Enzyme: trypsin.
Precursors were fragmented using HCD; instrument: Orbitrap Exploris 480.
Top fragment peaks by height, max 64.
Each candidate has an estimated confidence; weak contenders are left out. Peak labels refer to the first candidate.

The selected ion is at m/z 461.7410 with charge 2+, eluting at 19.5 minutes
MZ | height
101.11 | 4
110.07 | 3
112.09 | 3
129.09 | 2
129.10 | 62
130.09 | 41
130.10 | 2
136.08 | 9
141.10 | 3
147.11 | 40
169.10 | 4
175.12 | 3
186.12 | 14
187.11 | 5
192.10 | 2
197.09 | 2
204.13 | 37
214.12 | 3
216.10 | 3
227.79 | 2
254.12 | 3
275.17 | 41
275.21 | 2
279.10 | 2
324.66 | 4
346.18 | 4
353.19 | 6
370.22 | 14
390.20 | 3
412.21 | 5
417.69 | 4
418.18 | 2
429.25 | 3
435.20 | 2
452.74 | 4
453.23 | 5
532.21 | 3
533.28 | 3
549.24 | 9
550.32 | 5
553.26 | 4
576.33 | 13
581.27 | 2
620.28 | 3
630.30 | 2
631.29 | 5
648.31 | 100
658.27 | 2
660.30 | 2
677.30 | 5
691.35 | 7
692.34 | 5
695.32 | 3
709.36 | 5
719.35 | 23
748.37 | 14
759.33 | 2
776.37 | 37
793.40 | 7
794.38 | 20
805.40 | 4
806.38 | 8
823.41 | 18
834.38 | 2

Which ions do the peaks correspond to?
y1	147.11
y2	204.13
y3	275.17
y4	390.20
y5	553.26
y7	823.41
y7^2	412.21
b2	214.12
b3	370.22
b4	533.28
b5	648.31
b5^2	324.66
b6	719.35
b7	776.37
y1-H2O	129.10
y1-NH3	130.09
y2-NH3	187.11
y6-H2O	691.35
y6-NH3	692.34
y6-H2O^2	346.18
y7-H2O	805.40
y7-NH3	806.38
b2-NH3	197.09
b3-NH3	353.19
b5-H2O	630.30
b5-NH3	631.29
a2	186.12
a7	748.37
prec-H2O^2	452.74
internal RYD	435.20
internal NRYD	549.24
immonium K	101.11
immonium R-NH3	112.09
immonium Y	136.08

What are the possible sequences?
VNRYDAGK
How sure: 99%